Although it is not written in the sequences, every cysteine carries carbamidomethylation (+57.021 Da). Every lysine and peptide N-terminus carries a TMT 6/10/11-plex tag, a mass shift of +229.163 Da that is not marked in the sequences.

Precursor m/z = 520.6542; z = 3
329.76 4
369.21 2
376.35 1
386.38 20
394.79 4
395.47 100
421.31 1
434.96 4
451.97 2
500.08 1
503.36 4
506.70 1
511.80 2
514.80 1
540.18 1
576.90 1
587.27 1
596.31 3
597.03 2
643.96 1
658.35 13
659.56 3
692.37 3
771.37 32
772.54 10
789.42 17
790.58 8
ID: AASGAAIPPLIPPR (highly likely)
PTMs: only the fixed ones
Elemental formula: C69[13C]4H123N18[15N]O18
Mass error: +0.6 ppm
Bonds covered: 4 of 13
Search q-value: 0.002
Protein match: Insulin receptor substrate 4 (IRS4, O14654)
Protein positions: 132-145
Precursor neutral mass: 1558.941 Da
Order not fixed by the main ion series: A1-A6, P9-I11, P12-R14
Identified fragments:
y7^2	395.47
b7	771.37
b7^2	386.38
y7	789.42
b6	658.35
b7 13C	772.54
y7 13C	790.58
b8^2	434.96
b11^2	596.31
y6	692.37
y3	369.21

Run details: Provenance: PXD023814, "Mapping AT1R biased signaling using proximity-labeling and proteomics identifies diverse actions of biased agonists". Derived from Homo sapiens. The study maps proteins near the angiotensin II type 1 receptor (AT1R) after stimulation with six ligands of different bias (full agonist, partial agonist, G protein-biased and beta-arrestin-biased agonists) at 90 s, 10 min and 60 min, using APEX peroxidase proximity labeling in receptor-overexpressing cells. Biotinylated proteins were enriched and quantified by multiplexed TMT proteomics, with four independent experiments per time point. Sample details: material: cells (streptavidin-enriched proximity-labeled proteins); genotype: doxycycline-inducible AT1R-APEX overexpression; extract: biotin-streptavidin enrichment; method: TMT multiplexed labeling, Orbitrap. Cleaved with trypsin. Fragmented by CID. Fragment masses are of low resolution, good to about 0.5 m/z.